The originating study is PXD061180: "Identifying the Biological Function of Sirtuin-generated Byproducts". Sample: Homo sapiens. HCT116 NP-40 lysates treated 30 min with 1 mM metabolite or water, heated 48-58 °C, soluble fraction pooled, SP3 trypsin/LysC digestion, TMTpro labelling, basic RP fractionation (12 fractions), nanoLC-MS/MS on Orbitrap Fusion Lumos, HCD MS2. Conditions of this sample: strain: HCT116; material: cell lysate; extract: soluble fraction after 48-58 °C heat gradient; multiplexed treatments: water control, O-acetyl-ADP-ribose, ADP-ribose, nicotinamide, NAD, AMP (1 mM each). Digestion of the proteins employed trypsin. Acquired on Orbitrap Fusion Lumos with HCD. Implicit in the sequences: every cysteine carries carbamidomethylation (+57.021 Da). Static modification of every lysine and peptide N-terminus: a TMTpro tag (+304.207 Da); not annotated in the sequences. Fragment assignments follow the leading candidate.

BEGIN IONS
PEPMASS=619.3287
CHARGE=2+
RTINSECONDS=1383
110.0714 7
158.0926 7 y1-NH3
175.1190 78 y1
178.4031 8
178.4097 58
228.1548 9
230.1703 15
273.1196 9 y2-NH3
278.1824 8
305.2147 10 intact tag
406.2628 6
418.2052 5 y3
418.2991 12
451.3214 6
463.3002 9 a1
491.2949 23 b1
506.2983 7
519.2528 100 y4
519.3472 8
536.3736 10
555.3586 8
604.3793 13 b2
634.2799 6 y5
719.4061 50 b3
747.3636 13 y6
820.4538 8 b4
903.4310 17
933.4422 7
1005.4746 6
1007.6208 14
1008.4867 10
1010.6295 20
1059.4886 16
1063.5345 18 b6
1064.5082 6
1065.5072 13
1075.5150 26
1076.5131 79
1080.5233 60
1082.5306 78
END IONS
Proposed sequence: WLDTQDR (confident, 98%)
Mods: only the fixed ones; Backbone bonds with an ion: 5 of 6; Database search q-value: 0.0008; Precursor neutral mass: 1236.643 Da; Termini: one end was not made by the enzyme; Order not shown by the fragments: Q5-D6